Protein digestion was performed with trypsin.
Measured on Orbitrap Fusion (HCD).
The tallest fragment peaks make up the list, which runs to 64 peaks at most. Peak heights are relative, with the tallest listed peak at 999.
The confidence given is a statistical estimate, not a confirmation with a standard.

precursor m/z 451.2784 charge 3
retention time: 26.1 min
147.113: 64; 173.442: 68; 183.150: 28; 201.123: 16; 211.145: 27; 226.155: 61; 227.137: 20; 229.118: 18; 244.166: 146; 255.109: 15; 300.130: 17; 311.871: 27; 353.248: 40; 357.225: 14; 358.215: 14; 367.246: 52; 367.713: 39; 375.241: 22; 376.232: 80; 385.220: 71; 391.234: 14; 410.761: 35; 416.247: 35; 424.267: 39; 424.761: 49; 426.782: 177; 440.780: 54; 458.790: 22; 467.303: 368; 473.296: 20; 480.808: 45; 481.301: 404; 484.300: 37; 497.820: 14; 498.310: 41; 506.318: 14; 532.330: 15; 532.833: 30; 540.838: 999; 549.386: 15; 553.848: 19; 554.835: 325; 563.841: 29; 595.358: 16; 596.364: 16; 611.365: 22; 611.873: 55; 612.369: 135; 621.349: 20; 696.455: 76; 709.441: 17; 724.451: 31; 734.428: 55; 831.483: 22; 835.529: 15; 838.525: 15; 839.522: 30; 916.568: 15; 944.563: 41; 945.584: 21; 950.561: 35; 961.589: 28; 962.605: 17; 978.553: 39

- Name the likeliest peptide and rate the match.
  IDRPIRPLFPK 0.99

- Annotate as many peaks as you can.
  147.113 → y1 +K
244.166 → y2 +P
391.234 → y3 +F
375.241 → y9+++
229.118 → b2 +ID
385.220 → b3 +R
595.358 → b5 +PI
376.232 → b6++ +R
424.761 → b7++ +P
961.589 → b8 +L
481.301 → b8++
554.835 → b9++ +F
226.155 → y2-H2O
227.137 → y2-NH3
553.848 → y9-NH3++
611.365 → y10-NH3++
734.428 → b6-NH3
831.483 → b7-NH3
416.247 → b7-NH3++
944.563 → b8-NH3
201.123 → a2
357.225 → a3
358.215 → internal-PLF
367.246 → internal-RPI
724.451 → internal-PIRPLF